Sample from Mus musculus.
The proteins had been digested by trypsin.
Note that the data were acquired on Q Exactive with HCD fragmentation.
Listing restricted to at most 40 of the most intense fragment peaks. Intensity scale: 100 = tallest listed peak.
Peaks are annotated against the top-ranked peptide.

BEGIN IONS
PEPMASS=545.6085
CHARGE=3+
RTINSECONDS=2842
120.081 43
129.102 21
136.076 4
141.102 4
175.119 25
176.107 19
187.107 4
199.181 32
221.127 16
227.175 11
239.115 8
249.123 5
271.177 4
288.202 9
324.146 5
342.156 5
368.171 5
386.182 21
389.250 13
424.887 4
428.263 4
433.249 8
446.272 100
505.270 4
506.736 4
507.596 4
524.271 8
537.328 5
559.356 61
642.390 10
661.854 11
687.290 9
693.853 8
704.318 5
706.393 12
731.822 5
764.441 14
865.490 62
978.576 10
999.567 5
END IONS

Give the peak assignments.
175.119 (y1), 288.202 (y2), 389.250 (y3), 446.272 (y4), 559.356 (y5), 706.393 (y6), 693.853 (y10++), 249.123 (b2), 386.182 (b3), 687.290 (b5), 271.177 (y2-NH3), 428.263 (y4-H2O), 642.390 (y6-CH4SO), 661.854 (y10-CH4SO++), 368.171 (b3-H2O), 221.127 (a2), 239.115 (int(TH)), 324.146 (int(HW)), 120.081 (imm F)

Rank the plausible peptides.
{"FTHWDK[+114.0429]M[+15.9949]LGTLR": "99%"}

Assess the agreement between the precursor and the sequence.
From the calculated m/z, 545.6084, an error of +0.1 ppm follows.

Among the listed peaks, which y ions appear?
y1, y2, y3, y4, y5, y6 and y10.

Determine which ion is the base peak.
The annotation at m/z 446.272 is y4, which stands for the last 4 residues (GTLR), charge 1+.